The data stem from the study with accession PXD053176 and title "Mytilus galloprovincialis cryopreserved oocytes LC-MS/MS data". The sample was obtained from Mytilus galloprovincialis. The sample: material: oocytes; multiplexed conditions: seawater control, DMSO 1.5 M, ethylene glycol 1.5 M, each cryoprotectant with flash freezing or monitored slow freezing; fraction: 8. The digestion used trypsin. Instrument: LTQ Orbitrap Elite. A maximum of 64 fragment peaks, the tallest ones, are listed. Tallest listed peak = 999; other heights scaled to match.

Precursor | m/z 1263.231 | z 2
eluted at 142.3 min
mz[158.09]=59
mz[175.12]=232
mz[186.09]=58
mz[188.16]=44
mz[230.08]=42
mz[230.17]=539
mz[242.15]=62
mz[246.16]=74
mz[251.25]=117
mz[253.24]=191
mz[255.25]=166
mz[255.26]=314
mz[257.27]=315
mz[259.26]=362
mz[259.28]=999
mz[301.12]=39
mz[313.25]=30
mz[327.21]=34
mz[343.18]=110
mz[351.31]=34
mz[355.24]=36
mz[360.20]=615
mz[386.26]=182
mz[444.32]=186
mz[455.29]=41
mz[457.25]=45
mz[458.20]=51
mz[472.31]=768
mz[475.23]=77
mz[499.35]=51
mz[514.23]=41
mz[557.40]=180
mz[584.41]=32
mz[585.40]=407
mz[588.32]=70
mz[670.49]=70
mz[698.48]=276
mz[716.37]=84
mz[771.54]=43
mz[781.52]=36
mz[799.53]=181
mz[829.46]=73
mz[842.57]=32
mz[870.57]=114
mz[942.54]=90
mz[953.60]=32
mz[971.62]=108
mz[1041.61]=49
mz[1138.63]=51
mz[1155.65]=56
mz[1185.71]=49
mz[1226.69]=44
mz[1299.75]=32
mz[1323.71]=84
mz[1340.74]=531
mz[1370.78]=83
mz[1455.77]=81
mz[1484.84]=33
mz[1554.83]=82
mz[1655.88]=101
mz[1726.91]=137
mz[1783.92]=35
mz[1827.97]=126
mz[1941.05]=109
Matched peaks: 158.09 is y1-17, 175.12 is y1, 186.09 is internal-NA, 230.08 is internal-DN, 230.17 is whole tag, 242.15 is internal-LQ, 246.16 is y2, 301.12 is internal-DNA, 327.21 is internal-NVL, 343.18 is y3-17, 355.24 is internal-LLQ, 360.20 is y3, 444.32 is a2, 455.29 is b2-17, 458.20 is y4-17, 472.31 is b2, 475.23 is y4, 557.40 is a3, 585.40 is b3, 588.32 is y5, 670.49 is a4, 698.48 is b4, 716.37 is y6, 771.54 is a5, 781.52 is b5-18, 799.53 is b5, 829.46 is y7, 842.57 is a6, 870.57 is b6, 942.54 is y8, 953.60 is b7-18, 971.62 is b7, 1041.61 is y9, 1138.63 is y10-17, 1155.65 is y10, 1185.71 is b9, 1226.69 is y11, 1299.75 is b10, 1323.71 is y12-17, 1340.74 is y12, 1370.78 is b11, 1455.77 is y13, 1484.84 is b12, 1554.83 is y14, 1655.88 is y15, 1726.91 is y16, 1827.97 is y17, 1941.05 is y18
Peptide: NK(+229.16)ILTATVDNANVLLQIDNAR, confident
Formula: C106[13C]4H190N31[15N]O35 | Explained intensity: 69% | Backbone bonds with an ion: 19 of 20 | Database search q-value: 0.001 | Protein match: Keratin, type I cytoskeletal 14 (KRT14, P02533) | Residues: 174-194 | Residues the ladder does not order: N1-K2